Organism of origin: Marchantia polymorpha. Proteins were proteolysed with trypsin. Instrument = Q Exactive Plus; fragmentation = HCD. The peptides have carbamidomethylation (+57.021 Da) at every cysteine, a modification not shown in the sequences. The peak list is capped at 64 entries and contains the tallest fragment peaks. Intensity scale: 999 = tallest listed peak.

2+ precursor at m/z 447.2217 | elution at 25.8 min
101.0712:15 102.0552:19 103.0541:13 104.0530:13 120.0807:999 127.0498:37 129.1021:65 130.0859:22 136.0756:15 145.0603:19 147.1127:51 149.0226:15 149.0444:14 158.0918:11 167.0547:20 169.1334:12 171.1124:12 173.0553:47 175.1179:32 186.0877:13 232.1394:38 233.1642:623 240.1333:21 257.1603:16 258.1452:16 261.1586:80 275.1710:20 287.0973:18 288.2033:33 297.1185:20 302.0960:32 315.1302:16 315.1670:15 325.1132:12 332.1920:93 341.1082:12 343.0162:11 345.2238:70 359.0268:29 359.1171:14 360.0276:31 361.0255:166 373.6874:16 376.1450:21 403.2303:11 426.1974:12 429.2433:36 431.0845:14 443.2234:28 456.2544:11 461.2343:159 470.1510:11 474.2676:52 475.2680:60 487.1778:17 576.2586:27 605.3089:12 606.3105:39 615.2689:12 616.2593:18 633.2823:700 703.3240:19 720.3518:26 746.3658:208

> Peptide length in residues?
It contains 8 residues.

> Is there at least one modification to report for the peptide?
No.

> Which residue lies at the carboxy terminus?
It is lysine (K).

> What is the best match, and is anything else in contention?
FLGDEGQK
Confidence in the match: 0.99

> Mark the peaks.
147.11 → y1
275.17 → y2
332.19 → y3
461.23 → y4
576.26 → y5
633.28 → y6
746.37 → y7
373.69 → y7++
261.16 → b2
129.10 → y1-H2O
130.09 → y1-NH3
257.16 → y2-H2O
258.15 → y2-NH3
315.17 → y3-NH3
443.22 → y4-H2O
615.27 → y6-H2O
616.26 → y6-NH3
233.16 → a2
158.09 → internal GQ-CO
171.11 → internal LG
186.09 → internal GQ
297.12 → internal EGQ-H2O
302.10 → internal GDE
315.13 → internal EGQ
359.12 → internal GDEG
101.07 → Q immonium
102.06 → E immonium
120.08 → F immonium
Probable co-eluting peptide: GDNMELGR/2 at m/z 446.20, with b2 173.06, y1 175.12, y2 232.14, b3 287.10, y3 345.22, y4 474.27, y5 605.31